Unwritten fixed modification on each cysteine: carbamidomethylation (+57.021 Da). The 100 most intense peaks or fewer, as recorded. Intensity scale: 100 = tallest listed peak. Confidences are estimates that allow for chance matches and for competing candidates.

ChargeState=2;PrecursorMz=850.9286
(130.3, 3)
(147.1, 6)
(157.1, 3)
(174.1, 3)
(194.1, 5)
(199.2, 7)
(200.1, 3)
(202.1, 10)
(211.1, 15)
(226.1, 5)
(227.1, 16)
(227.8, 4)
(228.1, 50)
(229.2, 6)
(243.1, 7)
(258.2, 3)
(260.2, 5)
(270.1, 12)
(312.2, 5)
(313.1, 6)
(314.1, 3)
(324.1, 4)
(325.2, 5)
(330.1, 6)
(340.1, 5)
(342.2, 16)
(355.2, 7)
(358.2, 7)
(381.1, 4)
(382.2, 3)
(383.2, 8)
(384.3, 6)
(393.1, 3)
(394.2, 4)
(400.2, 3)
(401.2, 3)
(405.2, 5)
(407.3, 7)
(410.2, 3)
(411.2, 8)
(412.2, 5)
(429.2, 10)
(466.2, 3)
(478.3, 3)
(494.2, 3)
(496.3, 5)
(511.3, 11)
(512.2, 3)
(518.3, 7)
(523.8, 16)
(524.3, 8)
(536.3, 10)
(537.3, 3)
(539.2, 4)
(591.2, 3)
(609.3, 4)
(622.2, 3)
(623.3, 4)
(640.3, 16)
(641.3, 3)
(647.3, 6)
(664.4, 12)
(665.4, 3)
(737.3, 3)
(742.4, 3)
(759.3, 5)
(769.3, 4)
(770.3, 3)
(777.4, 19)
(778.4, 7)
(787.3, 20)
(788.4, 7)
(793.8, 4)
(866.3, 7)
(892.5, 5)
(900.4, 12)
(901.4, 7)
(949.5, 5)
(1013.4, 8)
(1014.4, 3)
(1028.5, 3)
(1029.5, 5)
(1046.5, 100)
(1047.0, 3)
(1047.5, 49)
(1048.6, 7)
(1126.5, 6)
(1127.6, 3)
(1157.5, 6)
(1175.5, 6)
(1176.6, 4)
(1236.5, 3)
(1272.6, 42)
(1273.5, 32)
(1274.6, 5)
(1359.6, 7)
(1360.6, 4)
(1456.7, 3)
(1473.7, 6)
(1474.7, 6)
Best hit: VQNSPEPGDIQEFIK (99%)
Formula: C75H117N19O26
Calculated monoisotopic mass: 1699.8417 Da
Matched intensity: 52%
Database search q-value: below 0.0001
Taxon: Trichodesmium erythraeum
Peak annotations: 147.1 y1, 211.1 b2-NH3, 228.1 b2, 260.2 y2, 324.1 b3-H2O, 325.2 b3-NH3, 342.2 b3, 407.3 y3, 411.2 b4-H2O, 429.2 b4, 518.3 y4-H2O, 523.8 y9^2, 536.3 y4, 537.3 y4 isotope, 647.3 y5-NH3, 664.4 y5, 665.4 y5 isotope, 737.3 y13^2, 777.4 y6, 778.4 y6 isotope, 892.5 y7, 949.5 y8, 1028.5 y9-H2O, 1046.5 y9, 1157.5 y10-H2O, 1175.5 y10, 1176.6 y10 isotope, 1272.6 y11, 1273.5 y11 isotope, 1359.6 y12, 1360.6 y12 isotope, 1456.7 y13-NH3, 1473.7 y13, 1474.7 y13 isotope

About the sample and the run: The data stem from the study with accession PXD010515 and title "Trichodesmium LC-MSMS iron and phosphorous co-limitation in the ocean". The sample derives from Trichodesmium erythraeum IMS101. Recorded for this sample: strain: IMS101. Proteolysis was carried out with trypsin. Acquired on Orbitrap Fusion. Low-resolution MS/MS; allow 0.5 m/z on fragment masses.